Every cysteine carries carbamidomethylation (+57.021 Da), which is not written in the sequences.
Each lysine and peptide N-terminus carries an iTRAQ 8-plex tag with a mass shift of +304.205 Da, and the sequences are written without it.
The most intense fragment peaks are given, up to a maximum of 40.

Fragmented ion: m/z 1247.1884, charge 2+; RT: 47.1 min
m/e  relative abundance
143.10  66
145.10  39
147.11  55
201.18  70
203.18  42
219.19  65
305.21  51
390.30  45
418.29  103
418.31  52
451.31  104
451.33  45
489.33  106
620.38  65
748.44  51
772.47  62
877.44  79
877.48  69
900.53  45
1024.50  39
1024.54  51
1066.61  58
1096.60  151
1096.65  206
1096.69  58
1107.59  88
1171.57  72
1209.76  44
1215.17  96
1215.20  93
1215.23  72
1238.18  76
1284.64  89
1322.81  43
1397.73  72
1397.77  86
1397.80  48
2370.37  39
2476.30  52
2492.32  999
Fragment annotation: 451.31: y1 | 1096.65: y8 | 1322.81: y10 | 489.33: b2 | 620.38: b3 | 748.44: b4 | 877.48: b5 | 1024.54: b6 | 1171.57: b7 | 1284.64: b8 | 1397.73: b9 | 390.30: a1 | 1238.18: precursor-H2O++
Call: LAMQEFM[Oxidation]ILPVGASSFK (prob. 0.99)
PTMs: oxidation on M7; Molecular formula: C100[13C]14H185N25[15N]2O30S2; Theoretical neutral mass: 2492.3632 Da; Mass error: -0.4 ppm; Intensity explained: 28%; Measured neutral mass: 2492.362 Da

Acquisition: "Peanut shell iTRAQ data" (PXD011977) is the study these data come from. The sample derives from Arachis hypogaea. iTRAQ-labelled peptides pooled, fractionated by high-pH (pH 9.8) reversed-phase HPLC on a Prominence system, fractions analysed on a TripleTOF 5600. Sample conditions: run type: fraction series; material: shell; extract: high-pH reversed-phase peptide fraction; itraq channels: mixed treatment conditions. Proteins were subjected to digestion with trypsin. The experiment used TripleTOF 5600 as its mass spectrometer.